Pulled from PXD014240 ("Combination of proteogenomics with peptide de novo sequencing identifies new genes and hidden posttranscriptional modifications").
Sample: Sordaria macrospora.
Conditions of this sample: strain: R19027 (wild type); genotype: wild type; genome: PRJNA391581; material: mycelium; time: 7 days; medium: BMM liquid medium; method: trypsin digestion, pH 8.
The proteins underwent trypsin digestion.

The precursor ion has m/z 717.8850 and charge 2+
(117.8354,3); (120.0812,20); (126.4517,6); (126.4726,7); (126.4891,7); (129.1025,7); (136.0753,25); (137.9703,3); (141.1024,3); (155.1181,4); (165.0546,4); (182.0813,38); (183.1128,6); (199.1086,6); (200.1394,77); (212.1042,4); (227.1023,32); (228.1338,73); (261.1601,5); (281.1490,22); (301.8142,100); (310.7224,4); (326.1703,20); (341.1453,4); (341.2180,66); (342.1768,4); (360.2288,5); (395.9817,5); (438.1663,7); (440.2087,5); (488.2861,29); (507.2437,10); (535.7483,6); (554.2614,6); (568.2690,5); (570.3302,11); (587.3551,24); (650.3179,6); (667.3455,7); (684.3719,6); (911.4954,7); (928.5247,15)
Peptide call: NILFVINNPEVY (very strong)
Calculated monoisotopic mass: 1433.7555 Da; Matched intensity: 71%; Source protein: Nascent polypeptide-associated complex subunit alpha (SMACR_01320, A0A8S8ZSP6); Protein's organism: Sordaria macrospora; Observed mass: 1433.755 Da; Order not shown by the fragments: N1-I2, I6-N8, P9-E10
What each peak is: 120.0812 imm. F, 136.0753 imm. Y, 182.0813 y1, 199.1086 internal PE-28, 200.1394 a2, 212.1042 internal NP, 227.1023 internal PE, 228.1338 b2, 261.1601 internal LF, 281.1490 y2, 326.1703 internal PEV, 341.1453 internal NPE, 341.2180 b3, 342.1768 internal INN, 360.2288 internal LFV, 488.2861 b4, 507.2437 y4, 570.3302 b5-17, 587.3551 b5, 911.4954 b8-17, 928.5247 b8